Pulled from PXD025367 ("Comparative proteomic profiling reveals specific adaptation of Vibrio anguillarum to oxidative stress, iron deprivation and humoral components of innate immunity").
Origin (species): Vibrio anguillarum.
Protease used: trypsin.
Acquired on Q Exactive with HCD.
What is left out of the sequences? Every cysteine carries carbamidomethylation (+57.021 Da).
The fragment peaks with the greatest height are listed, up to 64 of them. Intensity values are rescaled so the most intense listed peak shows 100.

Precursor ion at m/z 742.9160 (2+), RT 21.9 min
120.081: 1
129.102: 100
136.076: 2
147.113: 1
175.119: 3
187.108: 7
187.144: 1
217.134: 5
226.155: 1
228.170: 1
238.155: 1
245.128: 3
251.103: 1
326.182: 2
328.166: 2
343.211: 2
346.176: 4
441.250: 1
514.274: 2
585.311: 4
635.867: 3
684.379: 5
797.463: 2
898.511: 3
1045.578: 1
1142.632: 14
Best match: DVKPFTIVAGNPAR
ID confidence: very strong
PTMs: none; Theoretical neutral mass: 1483.8147 Da; Mass error: +1.8 ppm; Bonds covered: 9 of 13; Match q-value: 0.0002; Organism: Vibrio anguillarum; Measured neutral mass: 1483.817 Da
Peak assignments:
mz,ion
120.08,imm. F
175.12,y1
187.11,a2
326.18,y3-NH3
328.17,int PFT-H2O
343.21,y3
346.18,int PFT
441.25,y9-NH3++
514.27,y5
585.31,y6
635.87,y12++
684.38,y7
797.46,y8
898.51,y9
1045.58,y10